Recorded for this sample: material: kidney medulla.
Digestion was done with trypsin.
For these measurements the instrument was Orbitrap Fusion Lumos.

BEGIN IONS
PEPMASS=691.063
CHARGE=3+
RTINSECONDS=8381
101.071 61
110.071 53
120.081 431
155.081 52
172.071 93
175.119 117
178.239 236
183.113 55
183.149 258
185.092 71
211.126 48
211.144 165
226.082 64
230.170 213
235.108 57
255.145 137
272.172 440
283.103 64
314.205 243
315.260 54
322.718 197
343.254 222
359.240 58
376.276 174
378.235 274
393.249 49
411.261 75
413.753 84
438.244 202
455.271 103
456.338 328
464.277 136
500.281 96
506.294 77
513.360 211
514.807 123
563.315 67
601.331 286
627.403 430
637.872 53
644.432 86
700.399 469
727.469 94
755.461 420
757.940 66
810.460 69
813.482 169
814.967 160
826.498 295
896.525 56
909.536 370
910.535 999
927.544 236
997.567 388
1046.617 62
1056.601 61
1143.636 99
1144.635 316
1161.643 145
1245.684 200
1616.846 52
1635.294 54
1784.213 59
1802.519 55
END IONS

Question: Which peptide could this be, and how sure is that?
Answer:
- [TMT6plex]-LLGNQATFSPIVTVEPR | high

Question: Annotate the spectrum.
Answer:
| m/z | ion |
|---|---|
| 910.535 | y8 |
| 700.399 | y6 |
| 272.172 | y2 |
| 120.081 | imm(F) |
| 627.403 | b4 |
| 755.461 | b5 |
| 997.567 | y9 |
| 909.536 | b7-H2O |
| 456.338 | b2 |
| 1144.635 | y10 |
| 826.498 | b6 |
| 601.331 | y5 |
| 183.149 | internal PI-CO |
| 314.205 | internal IVT |
| 927.544 | b7 |
| 343.254 | b1 |
| 230.170 | whole tag |
| 513.360 | b3 |
| 1245.684 | y11 |
| 813.482 | y7 |
| 211.144 | internal PI |
| 1161.643 | b9 |
| 255.145 | y2-NH3 |
| 175.119 | y1 |
| 1143.636 | b9-H2O |
| 500.281 | y4 |
| 727.469 | a5 |
| 172.071 | internal GN |
| 411.261 | internal PIVT |
| 185.092 | internal SP |
| 101.071 | imm(Q) |
| 1056.601 | b8-H2O |
| 235.108 | internal FS |
| 315.260 | a1 |

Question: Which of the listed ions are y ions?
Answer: y1, y2, y4, y5, y6, y7, y8, y9, y10 and y11.